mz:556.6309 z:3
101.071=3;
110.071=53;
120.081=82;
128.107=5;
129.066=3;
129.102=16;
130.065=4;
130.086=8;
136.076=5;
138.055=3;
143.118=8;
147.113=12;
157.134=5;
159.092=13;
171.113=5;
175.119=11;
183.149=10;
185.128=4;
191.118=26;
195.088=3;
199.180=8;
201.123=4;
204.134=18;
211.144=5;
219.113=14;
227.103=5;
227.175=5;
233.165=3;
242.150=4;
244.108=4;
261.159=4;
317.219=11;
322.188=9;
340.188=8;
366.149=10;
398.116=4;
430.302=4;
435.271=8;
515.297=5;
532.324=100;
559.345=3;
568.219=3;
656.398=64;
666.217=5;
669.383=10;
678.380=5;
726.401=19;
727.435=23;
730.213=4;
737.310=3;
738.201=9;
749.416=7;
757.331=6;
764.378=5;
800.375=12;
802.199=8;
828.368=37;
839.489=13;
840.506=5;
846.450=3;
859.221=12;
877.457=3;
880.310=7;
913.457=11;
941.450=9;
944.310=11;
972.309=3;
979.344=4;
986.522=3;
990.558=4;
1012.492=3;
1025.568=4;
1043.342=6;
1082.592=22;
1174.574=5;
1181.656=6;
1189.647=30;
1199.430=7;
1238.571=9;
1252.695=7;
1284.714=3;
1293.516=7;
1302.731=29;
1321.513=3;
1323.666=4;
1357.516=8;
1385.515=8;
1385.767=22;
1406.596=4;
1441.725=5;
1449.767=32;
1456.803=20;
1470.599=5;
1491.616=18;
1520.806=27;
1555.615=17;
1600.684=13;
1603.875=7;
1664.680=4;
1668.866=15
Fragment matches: nothing assigned
Putative peptide: no reliable match

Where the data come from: The material is from Nicotiana benthamiana. Sample conditions: material: leaf nuclear fractions and isolated Cajal bodies; extract: fluorescence-activated sorted nuclei and particles, crosslink reversed; method: label-free, Orbitrap Exploris 480, top20 HCD; pooled peak list. Peptides were produced with trypsin as the protease. Fragments with a clear isotope pattern were recalculated as singly charged ions.